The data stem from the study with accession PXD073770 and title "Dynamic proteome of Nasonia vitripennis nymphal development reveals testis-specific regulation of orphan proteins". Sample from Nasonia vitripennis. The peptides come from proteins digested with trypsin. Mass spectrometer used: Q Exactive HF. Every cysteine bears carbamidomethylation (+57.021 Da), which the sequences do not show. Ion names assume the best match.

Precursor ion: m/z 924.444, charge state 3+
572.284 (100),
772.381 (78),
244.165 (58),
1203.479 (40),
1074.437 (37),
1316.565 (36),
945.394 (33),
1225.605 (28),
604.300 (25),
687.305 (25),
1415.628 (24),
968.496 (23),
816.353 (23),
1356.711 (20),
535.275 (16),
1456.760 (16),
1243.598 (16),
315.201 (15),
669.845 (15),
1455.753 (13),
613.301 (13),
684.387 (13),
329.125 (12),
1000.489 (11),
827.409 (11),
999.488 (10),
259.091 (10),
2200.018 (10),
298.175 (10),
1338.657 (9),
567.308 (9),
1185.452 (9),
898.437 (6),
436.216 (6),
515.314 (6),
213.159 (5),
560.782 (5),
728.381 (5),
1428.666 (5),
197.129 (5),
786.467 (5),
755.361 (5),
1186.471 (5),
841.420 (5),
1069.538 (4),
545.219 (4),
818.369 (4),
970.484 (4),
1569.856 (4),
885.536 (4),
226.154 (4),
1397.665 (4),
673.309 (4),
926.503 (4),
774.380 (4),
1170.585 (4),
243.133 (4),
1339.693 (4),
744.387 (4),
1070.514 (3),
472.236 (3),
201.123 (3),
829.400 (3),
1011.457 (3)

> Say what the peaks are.
internal VP 197.129; internal VT 201.123; internal IV 213.159; y2-H2O 226.154; internal LE 243.133; y2 244.165; internal EE 259.091; b3-NH3 298.175; b3 315.201; internal PCA 329.125; internal PVTSS 472.236; b10++ 535.275; y5 572.284; b12-H2O++ 613.301; b13-H2O++ 669.845; b6 673.309; y6 687.305; b14++ 728.381; a7 744.387; b7-NH3 755.361; b7 772.381; y7 816.353; y8 945.394; b9 968.496; y18++ 1000.489; b10 1069.538; y9 1074.437; y10-H2O 1185.452; y10-NH3 1186.471; y10 1203.479; b12-H2O 1225.605; b12 1243.598; y11 1316.565; b13-H2O 1338.657; b13-NH3 1339.693; b13 1356.711; y12 1415.628; b14 1455.753; b14 13C 1456.760; b20 2200.018

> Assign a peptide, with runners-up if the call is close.
- KVSNDEVPVTSSIVLEEEEDPCAPK, 0.90

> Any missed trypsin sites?
missed=1; after K1.